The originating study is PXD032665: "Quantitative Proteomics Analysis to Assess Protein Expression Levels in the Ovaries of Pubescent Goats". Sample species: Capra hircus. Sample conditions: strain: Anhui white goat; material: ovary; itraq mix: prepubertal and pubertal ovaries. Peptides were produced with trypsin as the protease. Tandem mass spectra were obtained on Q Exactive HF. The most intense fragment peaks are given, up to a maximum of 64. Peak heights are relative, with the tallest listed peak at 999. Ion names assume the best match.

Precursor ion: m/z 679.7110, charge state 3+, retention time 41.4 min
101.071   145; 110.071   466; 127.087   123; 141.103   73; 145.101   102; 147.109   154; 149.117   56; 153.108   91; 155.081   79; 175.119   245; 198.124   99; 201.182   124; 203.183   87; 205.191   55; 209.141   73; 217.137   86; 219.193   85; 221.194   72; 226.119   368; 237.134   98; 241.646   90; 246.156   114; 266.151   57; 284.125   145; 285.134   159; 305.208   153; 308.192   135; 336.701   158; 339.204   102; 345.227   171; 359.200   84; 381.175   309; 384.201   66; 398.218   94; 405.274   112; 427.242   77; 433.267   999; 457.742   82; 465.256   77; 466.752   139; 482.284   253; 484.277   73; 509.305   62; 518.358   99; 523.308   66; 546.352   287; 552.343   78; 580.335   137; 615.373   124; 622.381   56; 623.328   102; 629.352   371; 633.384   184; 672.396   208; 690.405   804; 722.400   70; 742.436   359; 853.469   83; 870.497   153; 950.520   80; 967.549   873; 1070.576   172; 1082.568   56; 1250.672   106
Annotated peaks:
175.119  y1
246.156  y2
345.227  y3
482.284  y4
241.646  y4²⁺
629.352  y5
742.436  y6
870.497  y7
967.549  y8
484.277  y8²⁺
1082.568  y9
1250.672  y11
433.267  b1
546.352  b2
633.384  b3
690.405  b4
1070.576  b8
465.256  y4-NH3
853.469  y7-NH3
427.242  y7-NH3²⁺
950.520  y8-NH3
615.373  b3-H2O
672.396  b4-H2O
405.274  a1
518.358  a2
127.087  int GP-CO
155.081  int GP
198.124  int PQ-CO
209.141  int HV-CO
226.119  int PQ
237.134  int HV
266.151  int PPA
284.125  int PAD
285.134  int FH
339.204  int PQL
381.175  int PPAD
384.201  int FHV
398.218  int LFH
623.328  int PQLFH
722.400  int PQLFHV
101.071  imm. Q
110.071  imm. H
Match: (itraq8)-QLSGPPADPQLFHVAR (high)
Calculated mass: 2036.1110 Da
Error: +0.1 ppm
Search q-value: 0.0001
Neutral mass: 2036.111 Da
Residues whose order the peaks leave open: P6-A7